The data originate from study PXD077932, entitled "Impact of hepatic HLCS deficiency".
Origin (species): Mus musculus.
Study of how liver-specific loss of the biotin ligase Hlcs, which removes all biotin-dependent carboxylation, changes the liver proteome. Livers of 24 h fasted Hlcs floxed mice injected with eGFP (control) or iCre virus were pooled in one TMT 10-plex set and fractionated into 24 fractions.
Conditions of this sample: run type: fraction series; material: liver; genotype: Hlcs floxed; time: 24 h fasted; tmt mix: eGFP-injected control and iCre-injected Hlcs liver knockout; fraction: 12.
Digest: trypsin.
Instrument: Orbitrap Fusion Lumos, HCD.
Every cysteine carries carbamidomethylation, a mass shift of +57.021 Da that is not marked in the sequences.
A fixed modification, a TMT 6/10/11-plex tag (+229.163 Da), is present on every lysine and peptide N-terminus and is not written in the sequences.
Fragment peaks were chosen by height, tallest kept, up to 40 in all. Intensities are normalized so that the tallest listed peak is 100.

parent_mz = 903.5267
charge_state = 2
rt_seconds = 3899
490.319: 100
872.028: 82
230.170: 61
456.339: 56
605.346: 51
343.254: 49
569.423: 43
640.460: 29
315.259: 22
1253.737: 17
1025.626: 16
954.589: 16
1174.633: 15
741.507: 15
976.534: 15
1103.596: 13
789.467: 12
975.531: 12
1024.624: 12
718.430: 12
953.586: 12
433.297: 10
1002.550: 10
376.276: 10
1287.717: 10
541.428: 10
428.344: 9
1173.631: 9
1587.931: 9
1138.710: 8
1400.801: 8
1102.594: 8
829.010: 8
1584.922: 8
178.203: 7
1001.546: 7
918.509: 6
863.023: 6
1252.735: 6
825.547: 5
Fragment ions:
376.276,y1 +K
433.297,y2 +G
490.319,y3 +G
605.346,y4 +N[Deamidated]
718.430,y5 +L
789.467,y6 +A
918.509,y7 +E
343.254,b1 +L
456.339,b2 +L
569.423,b3 +L
640.460,b4 +A
741.507,b5 +T
1001.546,y8-CH4SO
1102.594,y9-CH4SO
1173.631,y10-CH4SO
953.586,b7-CH4SO
1024.624,b8-CH4SO
1252.735,b10-CH4SO
315.259,a1
428.344,a2
541.428,a3
230.170,whole tag
Possible peptides:
- LLLATM[Oxidation]EALN[Deamidated]GGK 0.99
Formula: C74[13C]8H142N16[15N]2O24S
Bonds covered: 12 of 12
Source protein: Aldehyde dehydrogenase 1A1 (Aldh1a1, P24549)
Protein's organism: Mus musculus
Precursor neutral mass: 1805.039 Da